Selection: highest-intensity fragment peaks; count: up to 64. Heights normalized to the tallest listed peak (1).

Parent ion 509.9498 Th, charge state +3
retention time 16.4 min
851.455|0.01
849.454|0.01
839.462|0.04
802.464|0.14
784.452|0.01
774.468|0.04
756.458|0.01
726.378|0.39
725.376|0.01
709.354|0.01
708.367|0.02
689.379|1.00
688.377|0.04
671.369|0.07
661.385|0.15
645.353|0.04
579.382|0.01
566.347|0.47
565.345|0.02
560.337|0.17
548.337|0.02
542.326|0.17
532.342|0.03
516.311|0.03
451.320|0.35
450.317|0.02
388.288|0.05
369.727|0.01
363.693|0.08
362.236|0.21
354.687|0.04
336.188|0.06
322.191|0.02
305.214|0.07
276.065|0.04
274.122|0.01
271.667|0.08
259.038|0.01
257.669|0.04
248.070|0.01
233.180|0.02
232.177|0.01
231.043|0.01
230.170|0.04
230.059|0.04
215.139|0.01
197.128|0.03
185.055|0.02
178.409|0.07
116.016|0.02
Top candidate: [+304.2071]-GPTEIC[+57.0215]DK[+304.2071] (prob. 99%)
PTMs: a TMTpro tag on the N-terminus, carbamidomethylation on C6 and a TMTpro tag on K8
Chemical formula: C53[13C]14H112N12[15N]4O21S
Monoisotopic mass: 1526.8260 Da
Explained intensity: 83%
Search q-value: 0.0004
Protein match: UPF0729 protein C18orf32 (C18orf32, Q8TCD1)
Species: Homo sapiens
Residues whose order the peaks leave open: P2-T3
Peak annotations:
ion	m/z
b4	689.38
y2	566.35
y3	726.38
y1	451.32
b1	362.24
b3	560.34
b3-H2O	542.33
a4	661.39
b5	802.46
y3++	363.69
whole tag	305.21
b4-H2O	671.37
internal-C[+57.0215]D	276.07
a5	774.47
y3-H2O++	354.69
y4	839.46
a3	532.34
y3-H2O	708.37
y2-H2O	548.34
internal-IC[+57.0215]	274.12
b5-H2O	784.45
internal-C[+57.0215]D-CO	248.07
y3-NH3	709.35

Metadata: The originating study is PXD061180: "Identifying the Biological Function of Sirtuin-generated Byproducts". The sample originates from Homo sapiens. Recorded for this sample: strain: HCT116; material: cell lysate; extract: soluble fraction after 48-58 °C heat gradient; multiplexed treatments: water control, O-acetyl-ADP-ribose, ADP-ribose, nicotinamide, NAD, AMP (1 mM each). Peptides were generated by digestion with trypsin. Spectra were recorded on Orbitrap Fusion Lumos using HCD fragmentation.